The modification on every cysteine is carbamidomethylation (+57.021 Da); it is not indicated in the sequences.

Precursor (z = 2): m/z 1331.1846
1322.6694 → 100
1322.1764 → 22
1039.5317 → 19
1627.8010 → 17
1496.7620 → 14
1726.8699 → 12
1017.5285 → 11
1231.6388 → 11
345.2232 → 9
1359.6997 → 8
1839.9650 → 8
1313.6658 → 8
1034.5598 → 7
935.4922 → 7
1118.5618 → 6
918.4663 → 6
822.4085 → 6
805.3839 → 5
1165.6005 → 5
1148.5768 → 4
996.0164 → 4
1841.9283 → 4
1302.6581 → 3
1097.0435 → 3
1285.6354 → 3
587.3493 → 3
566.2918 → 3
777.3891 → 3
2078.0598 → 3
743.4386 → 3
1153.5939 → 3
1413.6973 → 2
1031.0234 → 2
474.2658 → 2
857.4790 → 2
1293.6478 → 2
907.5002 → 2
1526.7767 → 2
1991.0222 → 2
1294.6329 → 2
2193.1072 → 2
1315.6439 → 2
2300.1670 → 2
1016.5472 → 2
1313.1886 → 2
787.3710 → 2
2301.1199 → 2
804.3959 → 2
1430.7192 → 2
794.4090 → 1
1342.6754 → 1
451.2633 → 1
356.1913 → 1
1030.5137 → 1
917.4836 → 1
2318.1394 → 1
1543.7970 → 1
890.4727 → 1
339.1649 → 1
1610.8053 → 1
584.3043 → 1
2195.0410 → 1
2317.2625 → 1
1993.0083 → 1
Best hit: none found
Observed mass: 2660.355 Da

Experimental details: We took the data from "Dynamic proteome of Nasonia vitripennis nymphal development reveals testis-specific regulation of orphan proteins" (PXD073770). Species: Nasonia vitripennis. Peptides were produced with trypsin as the protease. Acquisition was done on Q Exactive HF.